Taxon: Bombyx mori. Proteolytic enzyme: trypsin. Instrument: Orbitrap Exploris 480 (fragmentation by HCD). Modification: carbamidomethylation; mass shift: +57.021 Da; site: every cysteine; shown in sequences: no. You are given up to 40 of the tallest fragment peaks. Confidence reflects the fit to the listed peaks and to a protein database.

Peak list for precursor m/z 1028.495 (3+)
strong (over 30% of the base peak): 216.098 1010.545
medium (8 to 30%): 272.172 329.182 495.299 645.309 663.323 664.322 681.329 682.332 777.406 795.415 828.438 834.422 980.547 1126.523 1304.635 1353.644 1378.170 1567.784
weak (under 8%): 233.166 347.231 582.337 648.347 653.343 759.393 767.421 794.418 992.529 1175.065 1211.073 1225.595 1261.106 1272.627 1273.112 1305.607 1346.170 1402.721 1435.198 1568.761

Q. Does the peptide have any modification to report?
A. Yes. What should be reported: oxidation on M25.

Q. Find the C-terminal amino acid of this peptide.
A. Lysine [K].

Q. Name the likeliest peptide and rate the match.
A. SQIFSTASDNQHTVTIQVYEGERPM[Oxidation]TK
Reliability: 99%

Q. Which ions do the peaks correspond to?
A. {"b2": 216.10, "b3": 329.18, "b6": 664.32, "y24²⁺": 1378.17, "y23²⁺": 1304.64, "y6": 777.41, "y9": 1126.52, "y13": 1567.78, "y7": 834.42, "y11": 1353.64, "y6-H2O": 759.39, "y10": 1225.60, "y22²⁺": 1261.11, "y20²⁺": 1175.07, "y5": 648.35, "y23-CH4SO²⁺": 1272.63}